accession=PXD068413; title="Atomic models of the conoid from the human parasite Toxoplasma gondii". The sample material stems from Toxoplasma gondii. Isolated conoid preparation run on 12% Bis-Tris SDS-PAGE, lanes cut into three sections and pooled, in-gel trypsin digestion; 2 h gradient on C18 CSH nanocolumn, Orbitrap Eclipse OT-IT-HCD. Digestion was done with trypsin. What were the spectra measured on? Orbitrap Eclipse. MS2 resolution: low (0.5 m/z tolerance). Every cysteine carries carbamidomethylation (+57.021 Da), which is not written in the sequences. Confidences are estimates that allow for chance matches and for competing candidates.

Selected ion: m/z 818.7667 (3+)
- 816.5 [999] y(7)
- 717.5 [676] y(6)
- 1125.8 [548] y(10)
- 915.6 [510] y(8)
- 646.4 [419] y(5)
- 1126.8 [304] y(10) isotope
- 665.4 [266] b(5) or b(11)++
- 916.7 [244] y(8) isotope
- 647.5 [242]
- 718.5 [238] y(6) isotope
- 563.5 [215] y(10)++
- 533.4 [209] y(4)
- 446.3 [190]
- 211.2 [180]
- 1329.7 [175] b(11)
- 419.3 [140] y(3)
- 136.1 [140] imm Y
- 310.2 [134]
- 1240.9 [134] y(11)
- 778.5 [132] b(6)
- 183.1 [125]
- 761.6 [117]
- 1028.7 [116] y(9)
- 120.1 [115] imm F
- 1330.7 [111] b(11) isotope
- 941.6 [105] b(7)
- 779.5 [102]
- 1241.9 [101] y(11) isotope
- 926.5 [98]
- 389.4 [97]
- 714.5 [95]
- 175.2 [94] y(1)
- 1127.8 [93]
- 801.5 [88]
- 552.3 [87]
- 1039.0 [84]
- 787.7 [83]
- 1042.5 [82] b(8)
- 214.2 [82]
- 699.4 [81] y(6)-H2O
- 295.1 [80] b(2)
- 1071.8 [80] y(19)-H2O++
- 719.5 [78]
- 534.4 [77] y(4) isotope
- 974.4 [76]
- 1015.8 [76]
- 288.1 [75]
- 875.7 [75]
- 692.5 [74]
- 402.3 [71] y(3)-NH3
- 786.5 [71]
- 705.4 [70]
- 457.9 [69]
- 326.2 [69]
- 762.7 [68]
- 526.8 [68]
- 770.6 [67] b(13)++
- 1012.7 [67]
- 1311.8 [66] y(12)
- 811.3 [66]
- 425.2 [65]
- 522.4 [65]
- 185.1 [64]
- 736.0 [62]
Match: FM[Oxidation]KNQIYTTADPLVVAINPFR [99%]
Modified residues: oxidation on M2
Formula: C113H176N28O31S
Theoretical neutral mass: 2453.2777 Da
Precursor error: +0.2 ppm
Bonds covered: 15 of 20
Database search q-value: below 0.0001
Residues whose order the peaks leave open: F1-M2, K3-I6, P19-F20